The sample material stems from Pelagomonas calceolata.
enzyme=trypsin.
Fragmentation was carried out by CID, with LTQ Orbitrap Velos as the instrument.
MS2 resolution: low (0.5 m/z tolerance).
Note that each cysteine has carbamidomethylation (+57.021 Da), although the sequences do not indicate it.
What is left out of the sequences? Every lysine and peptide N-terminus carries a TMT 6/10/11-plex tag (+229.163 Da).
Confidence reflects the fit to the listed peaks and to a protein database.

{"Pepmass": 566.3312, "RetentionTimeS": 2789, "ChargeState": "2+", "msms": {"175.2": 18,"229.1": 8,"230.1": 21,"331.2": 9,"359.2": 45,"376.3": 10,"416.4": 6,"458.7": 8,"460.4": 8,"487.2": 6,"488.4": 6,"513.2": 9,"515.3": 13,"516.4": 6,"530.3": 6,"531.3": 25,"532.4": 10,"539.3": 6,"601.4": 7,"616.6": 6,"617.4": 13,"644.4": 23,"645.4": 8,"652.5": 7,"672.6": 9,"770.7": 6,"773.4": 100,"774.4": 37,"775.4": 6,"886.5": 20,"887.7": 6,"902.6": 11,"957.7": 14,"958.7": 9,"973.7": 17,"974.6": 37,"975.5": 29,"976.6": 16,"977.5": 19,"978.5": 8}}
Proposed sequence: ETAIEIAR
P(correct): 99%
Mods: only the fixed ones; Chemical formula: C46[13C]4H87N12[15N]O16; Precursor error: -1.7 ppm; Bonds covered: 6 of 7; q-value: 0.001; Protein: Phospholipid-transporting ATPase (PECAL_5P22250, A0A8J2T0X8); Organism: Pelagomonas calceolata; Neutral mass: 1130.648 Da; Residues the ladder does not order: E5-I6
Fragment assignments:
175.2  y1
229.1  y2-17
331.2  a1
359.2  y3 or b1
460.4  b2
513.2  b3-18
531.3  b3
532.4  b3 isotope
601.4  y5
644.4  b4
645.4  b4 isotope
672.6  y6
773.4  y7
774.4  y7 isotope
886.5  b6
887.7  b6 isotope